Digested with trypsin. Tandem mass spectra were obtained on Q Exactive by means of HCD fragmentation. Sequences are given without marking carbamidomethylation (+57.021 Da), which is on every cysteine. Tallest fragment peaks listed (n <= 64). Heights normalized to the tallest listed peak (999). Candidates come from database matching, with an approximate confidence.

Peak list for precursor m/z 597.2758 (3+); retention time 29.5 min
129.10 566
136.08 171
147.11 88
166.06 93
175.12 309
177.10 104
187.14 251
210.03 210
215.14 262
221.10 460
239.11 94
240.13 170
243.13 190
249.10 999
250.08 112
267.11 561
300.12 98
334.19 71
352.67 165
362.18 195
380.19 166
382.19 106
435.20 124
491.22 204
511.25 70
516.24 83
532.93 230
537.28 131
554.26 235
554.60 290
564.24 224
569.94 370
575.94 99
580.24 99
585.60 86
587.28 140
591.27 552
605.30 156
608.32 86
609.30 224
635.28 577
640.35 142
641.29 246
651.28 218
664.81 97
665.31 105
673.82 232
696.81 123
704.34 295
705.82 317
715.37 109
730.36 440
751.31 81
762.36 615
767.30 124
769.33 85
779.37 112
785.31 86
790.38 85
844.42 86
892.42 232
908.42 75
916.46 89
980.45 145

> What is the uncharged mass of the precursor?
Taking the proton mass 1.00728 off the m/z and then multiplying by 3 gives 1788.806 Da.

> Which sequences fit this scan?
EHLEM[Oxidation]ELEKAEMER (98%)

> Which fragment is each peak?
175.12 y(1), 435.20 y(3), 564.24 y(4), 635.28 y(5), 382.19 y(6)^2, 892.42 y(7), 641.29 y(10)^2, 705.82 y(11)^2, 762.36 y(12)^2, 554.26 y(13)^3, 267.11 b(2), 380.19 b(3), 785.31 b(6), 609.30 y(10)-CH4SO^2, 673.82 y(11)-CH4SO^2, 696.81 y(11)-H2O^2, 730.36 y(12)-CH4SO^2, 249.10 b(2)-H2O, 362.18 b(3)-H2O, 491.22 b(4)-H2O, 767.30 b(6)-H2O, 239.11 a(2), 575.94 prec-CH4SO^3, 591.27 prec-H2O^3, 215.14 int LE-CO, 243.13 int LE, 554.60 y(13)^3 isotope